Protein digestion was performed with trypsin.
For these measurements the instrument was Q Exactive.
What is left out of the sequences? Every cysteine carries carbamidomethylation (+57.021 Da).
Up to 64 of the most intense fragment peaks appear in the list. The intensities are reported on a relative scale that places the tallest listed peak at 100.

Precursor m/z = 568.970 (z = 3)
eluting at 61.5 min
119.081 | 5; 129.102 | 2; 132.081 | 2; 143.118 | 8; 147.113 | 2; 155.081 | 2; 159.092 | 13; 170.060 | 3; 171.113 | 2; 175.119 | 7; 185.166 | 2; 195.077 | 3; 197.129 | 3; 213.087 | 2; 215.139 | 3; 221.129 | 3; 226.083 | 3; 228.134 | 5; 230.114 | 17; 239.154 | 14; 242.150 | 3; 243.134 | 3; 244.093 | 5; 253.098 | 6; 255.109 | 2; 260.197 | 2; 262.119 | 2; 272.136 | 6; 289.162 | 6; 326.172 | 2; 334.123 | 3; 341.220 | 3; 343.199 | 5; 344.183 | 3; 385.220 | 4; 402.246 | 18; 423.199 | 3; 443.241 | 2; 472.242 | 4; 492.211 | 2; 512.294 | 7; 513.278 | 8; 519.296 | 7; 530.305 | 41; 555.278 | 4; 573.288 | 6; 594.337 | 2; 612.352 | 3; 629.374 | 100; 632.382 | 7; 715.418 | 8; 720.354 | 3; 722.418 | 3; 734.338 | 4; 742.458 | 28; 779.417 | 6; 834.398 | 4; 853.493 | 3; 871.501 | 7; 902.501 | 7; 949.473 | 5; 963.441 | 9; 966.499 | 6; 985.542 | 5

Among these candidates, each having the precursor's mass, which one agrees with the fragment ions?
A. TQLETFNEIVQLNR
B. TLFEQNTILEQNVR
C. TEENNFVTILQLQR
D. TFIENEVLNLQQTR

A, sequence TQLETFNEIVQLNR.

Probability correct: 0.99
Labelled peaks:
y1: 175.119
y2: 289.162
y3: 402.246
y4: 530.305
y5: 629.374
y6: 742.458
y7: 871.501
y8: 985.542
b2: 230.114
b3: 343.199
b4: 472.242
b5: 573.288
b6: 720.354
b7: 834.398
b8: 963.441
y2-NH3: 272.136
y3-NH3: 385.220
y4-H2O: 512.294
y4-NH3: 513.278
y5-NH3: 612.352
y7-H2O: 853.493
b2-NH3: 213.087
b3-NH3: 326.172
b5-H2O: 555.278
int. LE-CO: 215.139
int. NE-H2O: 226.083
int. VQ: 228.134
int. QL: 242.150
int. LE: 243.134
int. NE: 244.093
int. FN: 262.119
int. IVQ: 341.220
int. LET: 344.183
int. ETFN: 492.211